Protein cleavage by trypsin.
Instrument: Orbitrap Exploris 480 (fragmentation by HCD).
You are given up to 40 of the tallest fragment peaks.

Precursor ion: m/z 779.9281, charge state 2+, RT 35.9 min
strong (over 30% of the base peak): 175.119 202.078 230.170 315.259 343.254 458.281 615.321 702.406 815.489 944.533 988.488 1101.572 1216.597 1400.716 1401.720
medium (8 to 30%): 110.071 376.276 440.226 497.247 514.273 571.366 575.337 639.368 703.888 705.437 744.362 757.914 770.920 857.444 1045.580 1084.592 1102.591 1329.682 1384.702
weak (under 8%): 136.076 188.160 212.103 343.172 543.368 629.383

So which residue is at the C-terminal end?
Arginine, R.

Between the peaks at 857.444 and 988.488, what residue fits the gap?
A gap of 131.044 fits methionine (M), residue mass 131.040.

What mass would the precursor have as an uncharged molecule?
By the relation M = (m/z − 1.00728) × 2, M is 1557.842 Da.

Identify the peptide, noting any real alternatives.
{"(+229.16)-IDIMLETGPNAR": 0.99}

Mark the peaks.
ion	m/z
y1	175.119
int(PN)	212.103
intact tag	230.170
a1	315.259
y3-NH3	343.172
b1	343.254
y4-NH3	440.226
b2	458.281
y5-NH3	497.247
y5	514.273
a3	543.368
b3	571.366
y6	615.321
b4	702.406
y7	744.362
prec-H2O++	770.920
b5	815.489
y8	857.444
b6	944.533
y9	988.488
b7	1045.580
b8-H2O	1084.592
y10	1101.572
y11	1216.597

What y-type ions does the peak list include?
y1, y5, y6, y7, y8, y9, y10 and y11.

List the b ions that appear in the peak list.
b1, b2, b3, b4, b5, b6 and b7.